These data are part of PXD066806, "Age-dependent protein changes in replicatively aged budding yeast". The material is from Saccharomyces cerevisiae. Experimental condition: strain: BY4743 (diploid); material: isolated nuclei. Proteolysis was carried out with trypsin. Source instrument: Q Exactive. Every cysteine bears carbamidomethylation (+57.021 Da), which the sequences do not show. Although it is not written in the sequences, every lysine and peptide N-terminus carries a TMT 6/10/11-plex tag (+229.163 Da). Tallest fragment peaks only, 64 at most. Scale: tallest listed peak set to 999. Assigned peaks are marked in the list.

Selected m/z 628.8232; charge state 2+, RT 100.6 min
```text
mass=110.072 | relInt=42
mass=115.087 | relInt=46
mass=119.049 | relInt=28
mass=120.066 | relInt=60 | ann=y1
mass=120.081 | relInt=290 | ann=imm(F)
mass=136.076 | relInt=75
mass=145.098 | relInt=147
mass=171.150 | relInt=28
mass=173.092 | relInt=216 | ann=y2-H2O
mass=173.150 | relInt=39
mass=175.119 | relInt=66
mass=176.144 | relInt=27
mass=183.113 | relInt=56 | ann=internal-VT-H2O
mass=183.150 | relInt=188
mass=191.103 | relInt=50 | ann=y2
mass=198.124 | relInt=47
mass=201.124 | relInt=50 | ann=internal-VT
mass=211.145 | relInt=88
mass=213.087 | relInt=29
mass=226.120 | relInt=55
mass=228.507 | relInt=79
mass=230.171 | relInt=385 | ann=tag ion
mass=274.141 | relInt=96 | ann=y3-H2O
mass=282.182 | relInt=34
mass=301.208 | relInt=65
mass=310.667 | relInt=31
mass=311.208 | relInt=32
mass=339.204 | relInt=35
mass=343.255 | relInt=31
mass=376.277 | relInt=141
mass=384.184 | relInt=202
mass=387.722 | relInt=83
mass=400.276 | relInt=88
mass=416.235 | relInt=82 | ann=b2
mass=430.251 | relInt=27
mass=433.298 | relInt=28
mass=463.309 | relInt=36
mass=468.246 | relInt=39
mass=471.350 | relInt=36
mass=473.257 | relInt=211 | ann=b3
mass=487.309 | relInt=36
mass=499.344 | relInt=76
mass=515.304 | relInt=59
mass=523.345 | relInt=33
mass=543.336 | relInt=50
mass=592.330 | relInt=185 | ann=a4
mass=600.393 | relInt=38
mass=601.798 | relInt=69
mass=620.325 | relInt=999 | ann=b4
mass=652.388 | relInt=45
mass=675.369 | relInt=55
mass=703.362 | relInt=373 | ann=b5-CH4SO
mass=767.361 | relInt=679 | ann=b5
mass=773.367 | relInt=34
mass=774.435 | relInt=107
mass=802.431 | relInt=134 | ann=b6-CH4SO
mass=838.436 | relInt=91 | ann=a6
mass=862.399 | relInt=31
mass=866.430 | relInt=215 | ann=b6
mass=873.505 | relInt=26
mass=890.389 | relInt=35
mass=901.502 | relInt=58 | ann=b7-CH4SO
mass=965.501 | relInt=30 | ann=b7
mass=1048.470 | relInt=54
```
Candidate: GEGFM[Oxidation]VVTAT
Estimated confidence: secure, 99%
Lower-ranked matches: n/a
Mods: oxidation on M5 | Error: -0.2 ppm | Share of listed intensity explained: 62% | Organism: Saccharomyces cerevisiae | Order not fixed by the main ion series: G1-E2